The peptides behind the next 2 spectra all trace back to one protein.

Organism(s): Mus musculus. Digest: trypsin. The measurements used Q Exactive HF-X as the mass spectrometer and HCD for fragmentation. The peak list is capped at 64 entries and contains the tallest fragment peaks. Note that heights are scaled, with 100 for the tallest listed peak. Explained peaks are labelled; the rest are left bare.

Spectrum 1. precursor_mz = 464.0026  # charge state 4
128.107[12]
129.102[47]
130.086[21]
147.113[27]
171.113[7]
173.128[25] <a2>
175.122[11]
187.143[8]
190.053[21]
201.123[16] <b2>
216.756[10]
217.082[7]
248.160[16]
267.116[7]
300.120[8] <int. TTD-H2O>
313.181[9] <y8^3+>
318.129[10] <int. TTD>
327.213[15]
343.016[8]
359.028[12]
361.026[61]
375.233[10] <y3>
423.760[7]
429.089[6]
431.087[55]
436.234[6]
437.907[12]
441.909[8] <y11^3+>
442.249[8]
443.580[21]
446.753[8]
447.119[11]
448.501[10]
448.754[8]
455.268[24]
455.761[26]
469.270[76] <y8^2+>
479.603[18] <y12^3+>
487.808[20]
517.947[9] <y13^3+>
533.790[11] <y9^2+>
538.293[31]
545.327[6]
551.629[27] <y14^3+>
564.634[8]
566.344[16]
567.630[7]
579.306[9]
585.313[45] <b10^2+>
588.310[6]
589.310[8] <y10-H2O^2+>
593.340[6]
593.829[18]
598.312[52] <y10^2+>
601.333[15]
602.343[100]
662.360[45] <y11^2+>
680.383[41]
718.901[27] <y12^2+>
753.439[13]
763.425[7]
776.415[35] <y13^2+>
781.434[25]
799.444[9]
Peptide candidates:
1. VTTDLKEEPRTAHSLR 99%

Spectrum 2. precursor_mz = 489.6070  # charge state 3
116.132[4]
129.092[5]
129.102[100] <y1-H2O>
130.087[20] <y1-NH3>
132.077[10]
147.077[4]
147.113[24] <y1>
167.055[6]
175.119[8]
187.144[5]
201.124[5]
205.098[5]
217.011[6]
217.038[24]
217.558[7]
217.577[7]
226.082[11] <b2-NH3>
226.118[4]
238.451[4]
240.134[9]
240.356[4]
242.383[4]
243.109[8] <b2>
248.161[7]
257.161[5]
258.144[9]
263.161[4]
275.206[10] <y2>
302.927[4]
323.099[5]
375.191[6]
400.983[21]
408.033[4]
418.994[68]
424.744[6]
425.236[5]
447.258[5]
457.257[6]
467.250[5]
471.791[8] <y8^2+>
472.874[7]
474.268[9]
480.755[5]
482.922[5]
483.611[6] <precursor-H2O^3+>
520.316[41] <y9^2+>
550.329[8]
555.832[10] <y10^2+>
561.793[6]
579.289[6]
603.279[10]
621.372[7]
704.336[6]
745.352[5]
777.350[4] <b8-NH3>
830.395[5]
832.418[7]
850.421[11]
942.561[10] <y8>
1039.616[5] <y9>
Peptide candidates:
1. NQNAPPATRIEKK 99%

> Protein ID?
Myotubularin-related protein 13 (Sbf2, E9PXF8).